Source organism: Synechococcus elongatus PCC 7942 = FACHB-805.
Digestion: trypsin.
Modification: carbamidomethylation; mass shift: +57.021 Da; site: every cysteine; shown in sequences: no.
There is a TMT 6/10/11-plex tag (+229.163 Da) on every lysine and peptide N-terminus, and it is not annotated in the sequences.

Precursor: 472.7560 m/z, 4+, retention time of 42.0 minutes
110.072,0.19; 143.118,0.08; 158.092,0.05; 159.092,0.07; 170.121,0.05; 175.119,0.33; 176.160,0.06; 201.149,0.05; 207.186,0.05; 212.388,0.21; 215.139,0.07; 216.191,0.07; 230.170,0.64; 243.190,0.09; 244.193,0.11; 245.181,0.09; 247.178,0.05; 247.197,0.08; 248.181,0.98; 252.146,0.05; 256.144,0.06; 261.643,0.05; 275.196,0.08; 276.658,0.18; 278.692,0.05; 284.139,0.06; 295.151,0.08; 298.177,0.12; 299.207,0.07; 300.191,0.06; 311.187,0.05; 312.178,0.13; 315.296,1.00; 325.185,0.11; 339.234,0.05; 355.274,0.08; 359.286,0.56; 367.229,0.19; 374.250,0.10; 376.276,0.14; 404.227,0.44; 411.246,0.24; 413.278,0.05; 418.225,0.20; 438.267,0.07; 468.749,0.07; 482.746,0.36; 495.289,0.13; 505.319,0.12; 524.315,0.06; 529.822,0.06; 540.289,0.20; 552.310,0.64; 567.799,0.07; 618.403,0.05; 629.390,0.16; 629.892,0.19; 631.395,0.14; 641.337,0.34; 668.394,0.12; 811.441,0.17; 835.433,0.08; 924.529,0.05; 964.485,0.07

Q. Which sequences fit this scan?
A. HAGGPWELGLTEVHR
Confidence: very strong
Alternatives: none in contention

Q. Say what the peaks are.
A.
| m/z | ion |
|---|---|
| 110.07 | imm(H) |
| 158.09 | y1-NH3 |
| 159.09 | imm(W) |
| 175.12 | y1 |
| 230.17 | whole tag |
| 252.15 | y6+++ |
| 261.64 | y4-H2O++ |
| 276.66 | b4++ |
| 295.15 | y2-NH3 |
| 312.18 | y2 |
| 325.19 | b5++ |
| 339.23 | a1 |
| 367.23 | b1 |
| 411.25 | y3 |
| 418.23 | b6++ |
| 438.27 | b2 |
| 482.75 | b7++ |
| 495.29 | b3 |
| 524.32 | a4 |
| 540.29 | y4 |
| 552.31 | b4 |
| 567.80 | b9++ |
| 641.34 | y5 |
| 811.44 | y7 |
| 924.53 | y8 |
| 964.49 | b7 |

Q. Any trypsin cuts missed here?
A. None present.

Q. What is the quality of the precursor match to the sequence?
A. Theoretical m/z = 472.7561, thus error = -0.3 ppm.

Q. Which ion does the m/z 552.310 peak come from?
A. The peak at m/z 552.310 is b4: the first 4 residues (HAGG), charge 1+.